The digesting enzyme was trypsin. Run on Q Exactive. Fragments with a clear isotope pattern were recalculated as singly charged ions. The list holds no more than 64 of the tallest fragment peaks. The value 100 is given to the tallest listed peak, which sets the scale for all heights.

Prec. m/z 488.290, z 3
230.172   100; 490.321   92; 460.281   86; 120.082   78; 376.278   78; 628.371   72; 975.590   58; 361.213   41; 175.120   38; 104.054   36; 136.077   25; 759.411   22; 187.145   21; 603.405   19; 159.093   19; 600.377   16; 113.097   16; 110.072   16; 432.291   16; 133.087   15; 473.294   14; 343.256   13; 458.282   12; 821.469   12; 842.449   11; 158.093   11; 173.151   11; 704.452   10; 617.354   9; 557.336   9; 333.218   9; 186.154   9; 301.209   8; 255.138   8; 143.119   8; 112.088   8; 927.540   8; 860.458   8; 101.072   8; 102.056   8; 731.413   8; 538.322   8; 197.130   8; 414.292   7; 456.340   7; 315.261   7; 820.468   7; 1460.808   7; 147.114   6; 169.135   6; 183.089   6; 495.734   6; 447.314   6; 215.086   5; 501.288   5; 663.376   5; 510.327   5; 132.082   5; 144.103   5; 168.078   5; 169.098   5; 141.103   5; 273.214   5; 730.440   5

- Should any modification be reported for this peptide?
  Yes, it bears a TMT 6/10/11-plex tag on the N-terminus and a TMT 6/10/11-plex tag on K9.

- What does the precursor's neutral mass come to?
  The calculation (m/z − 1.00728) × 3 returns 1461.848 Da.

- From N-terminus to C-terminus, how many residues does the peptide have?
  9 residues long.

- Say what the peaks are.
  {"376.278": "y1", "490.321": "y2", "603.405": "y3", "704.452": "y4", "361.213": "b1", "460.281": "b2", "557.336": "b3", "628.371": "b4", "759.411": "b5", "860.458": "b6", "473.294": "y2-NH3", "842.449": "b6-H2O", "333.218": "a1", "600.377": "a4", "731.413": "a5", "141.103": "internal PA-CO", "169.098": "internal PA", "169.135": "internal VP-CO", "197.130": "internal VP", "104.054": "imm(M)", "230.172": "whole tag"}

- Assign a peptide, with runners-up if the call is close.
    (tmt)-MVPAMTINK(tmt) (secure, 99%)

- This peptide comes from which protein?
  Acetyl-CoA acetyltransferase (phaA, P14611), residues 78 to 86.

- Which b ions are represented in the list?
  b1, b2, b3, b4, b5 and b6.